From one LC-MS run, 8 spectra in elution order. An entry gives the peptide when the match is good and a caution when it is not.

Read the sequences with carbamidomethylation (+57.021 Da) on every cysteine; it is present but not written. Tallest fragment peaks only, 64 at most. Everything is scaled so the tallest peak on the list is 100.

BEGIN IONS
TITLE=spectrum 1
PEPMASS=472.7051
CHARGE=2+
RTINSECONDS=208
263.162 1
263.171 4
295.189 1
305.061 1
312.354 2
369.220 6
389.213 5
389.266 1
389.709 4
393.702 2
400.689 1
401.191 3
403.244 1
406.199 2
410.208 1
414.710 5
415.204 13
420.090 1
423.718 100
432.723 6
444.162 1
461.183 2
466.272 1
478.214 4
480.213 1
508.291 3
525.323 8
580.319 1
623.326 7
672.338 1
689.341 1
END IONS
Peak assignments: 369.22: y_3 +PPR; 525.32: y_4 +R; 263.16: y_4(2+); 389.21: y_6(2+) +HD; 305.06: b_2 +S(+79.97)H; 420.09: b_3 +D; 508.29: y_4-NH3; 623.33: y_5-NH3; 478.21: b_4-H3PO4; 423.72: prec-H3PO4(2+)
Possible peptides:
#1 S(+79.97)HDRPPR | 98%
PTMs: phosphorylation on S1
Formula: C35H58N15O14P
Intensity explained: 71%
Protein: Tight junction protein 1 (TJP1, Q07157)
Location: 303-309
Taxon: Homo sapiens
Order not shown by the fragments: P5-R7

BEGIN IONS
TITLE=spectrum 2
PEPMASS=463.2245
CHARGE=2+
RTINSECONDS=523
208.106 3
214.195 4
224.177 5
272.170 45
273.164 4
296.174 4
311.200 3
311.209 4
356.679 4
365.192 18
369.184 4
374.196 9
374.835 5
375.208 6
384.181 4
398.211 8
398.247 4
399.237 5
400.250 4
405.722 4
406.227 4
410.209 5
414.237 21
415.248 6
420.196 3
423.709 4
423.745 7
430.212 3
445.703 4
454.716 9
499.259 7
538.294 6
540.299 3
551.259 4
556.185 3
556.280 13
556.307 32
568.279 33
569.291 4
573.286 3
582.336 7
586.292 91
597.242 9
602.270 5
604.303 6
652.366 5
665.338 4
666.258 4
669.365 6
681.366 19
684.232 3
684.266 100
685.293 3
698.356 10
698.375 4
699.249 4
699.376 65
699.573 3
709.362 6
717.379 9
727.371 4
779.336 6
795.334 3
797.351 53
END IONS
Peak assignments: 272.17: y_2 +PR; 597.24: y_5 +ASS(+79.97); 684.27: y_6 +S; 797.35: y_7 +L; 400.25: b_4; 499.26: y_5-H3PO4; 586.29: y_6-H3PO4; 666.26: y_6-H2O; 699.38: y_7-H3PO4; 779.34: y_7-H2O; 224.18: b_2-H2O; 311.21: b_3-H2O; 556.31: b_6-H3PO4; 414.24: prec-H3PO4(2+); 454.72: prec-NH3(2+)
Possible peptides:
#1 KLSASS(+79.97)PR | 95%
PTMs: phosphorylation on S6
Formula: C35H65N12O15P
Intensity explained: 61%
Protein: Zinc finger MYND domain-containing protein 11 (ZMYND11, Q15326)
Location: 442-449
Taxon: Homo sapiens
Order not shown by the fragments: S5-S6, P7-R8

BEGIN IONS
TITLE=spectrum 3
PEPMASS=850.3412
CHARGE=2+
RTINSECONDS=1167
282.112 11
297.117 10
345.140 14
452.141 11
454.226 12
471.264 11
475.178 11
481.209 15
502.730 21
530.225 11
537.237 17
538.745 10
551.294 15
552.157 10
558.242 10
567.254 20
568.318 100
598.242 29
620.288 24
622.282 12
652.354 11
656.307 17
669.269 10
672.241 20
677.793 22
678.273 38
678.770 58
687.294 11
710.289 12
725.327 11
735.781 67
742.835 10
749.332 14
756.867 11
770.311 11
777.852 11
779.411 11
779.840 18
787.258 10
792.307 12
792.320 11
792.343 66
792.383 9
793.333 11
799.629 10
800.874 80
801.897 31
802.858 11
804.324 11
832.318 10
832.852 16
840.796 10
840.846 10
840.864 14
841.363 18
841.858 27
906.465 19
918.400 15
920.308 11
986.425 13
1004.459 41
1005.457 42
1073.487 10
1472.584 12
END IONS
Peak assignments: 471.26: y_4; 568.32: y_5 +P; 749.33: y_6 +T(+79.97); 1004.46: y_9 +PGT; 502.73: y_9(2+); 678.27: y_12(2+) +PSS(+79.97); 735.78: y_13(2+) +D; 345.14: b_3 +TQD; 551.29: y_5-NH3; 906.47: y_9-H3PO4; 1073.49: y_10-H3PO4; 537.24: y_10-H3PO4(2+); 669.27: y_12-H2O(2+); 598.24: b_6-H3PO4; 678.77: y_12(2+) 13C; 1005.46: y_9 13C
Possible peptides:
#1 TQDPSS(+79.97)PGTT(+79.97)PPQAR | 95%
PTMs: phosphorylation on S6 and phosphorylation on T10
Formula: C63H104N20O31P2
Intensity explained: 40%
Protein: Chromatin assembly factor 1 subunit B (CHAF1B, Q13112)
Location: 424-438
Taxon: Homo sapiens
Order not shown by the fragments: T1-Q2, P4-S6, P7-T9, P12-R15

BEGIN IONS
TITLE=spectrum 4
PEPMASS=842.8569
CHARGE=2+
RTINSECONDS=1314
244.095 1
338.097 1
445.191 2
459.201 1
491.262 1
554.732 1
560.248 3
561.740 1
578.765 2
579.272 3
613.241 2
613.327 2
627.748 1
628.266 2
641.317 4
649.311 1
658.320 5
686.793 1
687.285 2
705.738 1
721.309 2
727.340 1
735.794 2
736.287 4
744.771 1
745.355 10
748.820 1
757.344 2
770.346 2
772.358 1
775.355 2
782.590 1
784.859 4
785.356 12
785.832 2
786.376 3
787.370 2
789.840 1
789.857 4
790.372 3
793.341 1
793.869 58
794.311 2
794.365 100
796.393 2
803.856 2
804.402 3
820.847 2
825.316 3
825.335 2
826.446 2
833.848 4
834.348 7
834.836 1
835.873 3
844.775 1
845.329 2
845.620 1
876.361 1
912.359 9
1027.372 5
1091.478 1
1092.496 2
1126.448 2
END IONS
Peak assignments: 613.24: y_4; 825.32: y_6 +PD; 912.36: y_7 +S; 627.75: y_10(2+) +EVN; 735.79: y_12(2+) +TD; 560.25: b_5; 727.34: y_6-H3PO4; 554.73: y_9-NH3(2+); 578.77: y_10-H3PO4(2+); 686.79: y_12-H3PO4(2+); 641.32: b_6-H2O; 793.87: prec-H3PO4(2+); 833.85: prec-H2O(2+); 834.35: prec-NH3(2+); 445.19: internal TDEV; 459.20: internal LTDE; 579.27: y_10-H3PO4(2+) 13C; 794.37: prec-H3PO4(2+) 13C
Possible peptides:
#1 TLTDEVNSPDS(+79.97)DRR | 70%
#2 TLTDEVNS(+79.97)PDSDRR | 15%
Protein: SWI/SNF complex subunit SMARCC2 (SMARCC2, Q8TAQ2)
Location: 276-289
Taxon: Homo sapiens

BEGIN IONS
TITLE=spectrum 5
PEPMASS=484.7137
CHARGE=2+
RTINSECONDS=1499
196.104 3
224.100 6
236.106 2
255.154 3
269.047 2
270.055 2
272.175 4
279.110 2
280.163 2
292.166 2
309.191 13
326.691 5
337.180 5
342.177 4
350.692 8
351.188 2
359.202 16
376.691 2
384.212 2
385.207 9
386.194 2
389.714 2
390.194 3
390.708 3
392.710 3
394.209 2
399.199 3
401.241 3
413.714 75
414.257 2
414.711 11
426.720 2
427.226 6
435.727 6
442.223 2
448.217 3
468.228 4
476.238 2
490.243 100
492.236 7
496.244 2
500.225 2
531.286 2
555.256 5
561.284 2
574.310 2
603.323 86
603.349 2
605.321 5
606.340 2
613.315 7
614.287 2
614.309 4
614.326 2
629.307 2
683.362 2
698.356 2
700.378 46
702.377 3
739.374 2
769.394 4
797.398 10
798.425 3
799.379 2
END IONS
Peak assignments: 272.18: y_2 +PR; 359.20: y_3 +S; 490.24: y_4 +M; 603.32: y_5 +I; 700.38: y_6 +P; 350.69: y_6(2+); 342.18: y_3-NH3; 769.39: y_7-H3PO4; 385.21: y_7-H3PO4(2+); 435.73: prec-H3PO4(2+)
Possible peptides:
#1 TS(+79.97)PIMSPR | 80%
#2 T(+79.97)SPIMSPR | 15%
Protein: Nuclear factor of activated T-cells, cytoplasmic 2 (NFATC2, Q13469)
Location: 216-223
Taxon: Homo sapiens

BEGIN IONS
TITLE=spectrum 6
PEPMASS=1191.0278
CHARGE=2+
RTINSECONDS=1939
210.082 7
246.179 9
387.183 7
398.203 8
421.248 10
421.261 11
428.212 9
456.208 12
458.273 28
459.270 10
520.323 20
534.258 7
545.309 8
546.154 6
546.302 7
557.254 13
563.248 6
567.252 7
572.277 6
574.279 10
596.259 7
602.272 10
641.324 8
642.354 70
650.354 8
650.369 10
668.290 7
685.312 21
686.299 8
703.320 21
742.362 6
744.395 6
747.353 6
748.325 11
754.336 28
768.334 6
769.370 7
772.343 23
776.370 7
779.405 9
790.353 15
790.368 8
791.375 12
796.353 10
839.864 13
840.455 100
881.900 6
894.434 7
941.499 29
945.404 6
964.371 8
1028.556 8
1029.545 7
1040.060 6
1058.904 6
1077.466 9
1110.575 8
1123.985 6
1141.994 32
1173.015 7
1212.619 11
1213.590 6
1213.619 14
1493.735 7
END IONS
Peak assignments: 458.27: y_4; 545.31: y_5 +S; 642.35: y_6 +P; 840.46: y_8 +PT; 941.50: y_9 +T; 1212.62: y_12 +PSS; 796.35: y_15(2+) +PDS(+79.97); 839.86: y_16(2+) +S; 387.18: b_4; 602.27: b_6 +SQ; 703.32: b_7 +T; 790.35: b_8 +S; 641.32: y_13-H3PO4(2+); 1493.74: y_15-H3PO4; 747.35: y_15-H3PO4(2+); 945.40: y_18-H2O(2+); 456.21: b_5-H2O; 685.31: b_7-H2O; 686.30: b_7-NH3; 772.34: b_8-H2O; 574.28: a_6; 1213.62: y_12 13C
Possible peptides:
#1 ASLDSQTSPDS(+79.97)PSSTPTPSPVSR | 95%
PTMs: phosphorylation on S11
Formula: C94H154N27O43P
Intensity explained: 53%
Protein: Rho guanine nucleotide exchange factor 15 (ARHGEF15, O94989)
Location: 83-105
Taxon: Homo sapiens
Order not shown by the fragments: A1-D4, S5-Q6, P9-S11, P12-S14, P16-T17, P20-R23

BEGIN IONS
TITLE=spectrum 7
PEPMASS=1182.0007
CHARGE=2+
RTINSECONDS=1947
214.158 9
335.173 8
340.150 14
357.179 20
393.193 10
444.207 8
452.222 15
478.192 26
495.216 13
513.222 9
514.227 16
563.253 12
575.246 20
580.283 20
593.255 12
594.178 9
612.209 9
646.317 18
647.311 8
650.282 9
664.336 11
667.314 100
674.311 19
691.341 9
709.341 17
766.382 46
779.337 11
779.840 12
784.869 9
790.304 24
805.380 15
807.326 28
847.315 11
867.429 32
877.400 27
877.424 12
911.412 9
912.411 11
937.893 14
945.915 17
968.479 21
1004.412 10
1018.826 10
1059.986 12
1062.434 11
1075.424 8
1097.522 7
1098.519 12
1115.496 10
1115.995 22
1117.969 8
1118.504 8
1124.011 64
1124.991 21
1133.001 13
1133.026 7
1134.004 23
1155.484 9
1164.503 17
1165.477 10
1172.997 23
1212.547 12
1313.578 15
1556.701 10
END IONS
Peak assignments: 452.22: y_3 +NYR; 580.28: y_4 +Q; 667.31: y_5 +S; 766.38: y_6 +V; 867.43: y_7 +T; 968.48: y_8 +T; 1097.52: y_9 +E; 1212.55: y_10 +D; 1313.58: y_11 +T; 1117.97: y_20(2+); 357.18: b_3 +QID; 444.21: b_4 +S; 807.33: b_7 +S(+79.97)PV; 563.25: y_4-NH3; 650.28: y_5-NH3; 911.41: y_17-H3PO4(2+); 340.15: b_3-NH3; 513.22: b_5-H3PO4; 594.18: b_5-NH3; 709.34: b_7-H3PO4; 790.30: b_7-NH3; 847.32: b_8-NH3; 214.16: a_2; 779.34: a_7; 1133.03: prec-H3PO4(2+); 1173.00: prec-H2O(2+)
Possible peptides:
#1 QIDSS(+79.97)PVGGETDETTVSQNYR | 99%
PTMs: phosphorylation on S5
Formula: C93H148N27O43P
Intensity explained: 47%
Protein: Protein transport protein Sec16A (SEC16A, O15027)
Location: 565-585
Taxon: Homo sapiens
Order not shown by the fragments: I2-D3, S5-V7, G8-E10, N19-R21

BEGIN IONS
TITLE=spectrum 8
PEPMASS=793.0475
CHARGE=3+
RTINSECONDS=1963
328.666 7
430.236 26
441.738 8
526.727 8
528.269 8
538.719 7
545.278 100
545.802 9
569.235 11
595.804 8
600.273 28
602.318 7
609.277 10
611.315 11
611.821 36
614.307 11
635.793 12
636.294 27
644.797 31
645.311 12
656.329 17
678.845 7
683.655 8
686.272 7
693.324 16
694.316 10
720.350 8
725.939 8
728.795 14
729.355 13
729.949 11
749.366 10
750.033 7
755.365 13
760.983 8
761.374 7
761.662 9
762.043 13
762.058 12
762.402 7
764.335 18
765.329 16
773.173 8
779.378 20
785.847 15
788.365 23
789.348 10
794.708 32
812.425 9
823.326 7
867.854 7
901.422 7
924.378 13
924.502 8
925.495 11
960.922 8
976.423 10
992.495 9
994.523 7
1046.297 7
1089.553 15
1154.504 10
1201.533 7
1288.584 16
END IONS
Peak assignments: 992.50: y_9; 1089.55: y_10 +P; 545.28: y_10(2+); 764.34: b_6; 609.28: b_11(2+); 1288.58: b_12 +A; 644.80: b_12(2+); 693.32: b_13(2+) +P; 600.27: b_11-H2O(2+); 595.80: b_12-H3PO4(2+); 635.79: b_12-H2O(2+); 636.29: b_12-NH3(2+)
Possible peptides:
#1 TRS(+79.97)EPLPPSATAPPPPGPM(+15.99)QPR | 35%
#2 T(+79.97)RSEPLPPSATAPPPPGPM(+15.99)QPR | 20%
#3 anything else | 45%

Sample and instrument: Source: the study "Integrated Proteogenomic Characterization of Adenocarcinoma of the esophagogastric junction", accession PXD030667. Material from Homo sapiens was analysed. The digesting enzyme was trypsin. Spectra from autoflex.